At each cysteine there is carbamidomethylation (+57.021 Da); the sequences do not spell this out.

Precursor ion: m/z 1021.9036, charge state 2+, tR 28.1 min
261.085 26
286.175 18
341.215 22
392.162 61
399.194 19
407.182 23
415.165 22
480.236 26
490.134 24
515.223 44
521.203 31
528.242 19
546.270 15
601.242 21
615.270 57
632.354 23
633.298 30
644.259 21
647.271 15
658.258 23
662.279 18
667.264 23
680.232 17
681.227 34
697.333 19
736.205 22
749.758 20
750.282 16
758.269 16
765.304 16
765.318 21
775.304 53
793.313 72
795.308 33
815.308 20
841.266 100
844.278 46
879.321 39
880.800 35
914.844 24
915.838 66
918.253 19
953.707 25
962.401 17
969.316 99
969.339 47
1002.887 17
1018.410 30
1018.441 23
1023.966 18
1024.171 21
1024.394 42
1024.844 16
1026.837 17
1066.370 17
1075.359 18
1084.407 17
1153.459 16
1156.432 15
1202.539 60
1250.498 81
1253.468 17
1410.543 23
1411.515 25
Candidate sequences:
#1 TIAMESCPALQCCEGCR (high)
Modifications: only the fixed ones; Calculated mass: 2041.8148 Da; Bond coverage: 10 of 16; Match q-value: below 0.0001; Observed mass: 2041.793 Da; Order not fixed by the main ion series: T1-I2, M4-S6, A9-L10, G15-R17
Peaks accounted for: 392.162 y3, 521.203 y4, 681.227 y5, 841.266 y6, 969.339 y7, 1153.459 y9, 1250.498 y10, 1410.543 y11, 879.321 y14++, 914.844 y15++, 286.175 b3, 633.298 b6, 793.313 b7, 1202.539 b11, 962.401 y16-H2O++, 528.242 b5-H2O, 615.270 b6-H2O, 775.304 b7-H2O, 765.318 a7

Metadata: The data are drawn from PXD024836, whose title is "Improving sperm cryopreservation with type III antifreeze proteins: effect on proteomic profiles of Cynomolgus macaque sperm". Conditions of this sample: organism: Macaca fascicularis; material: sperm. Digest: trypsin. MS instrument: timsTOF Pro.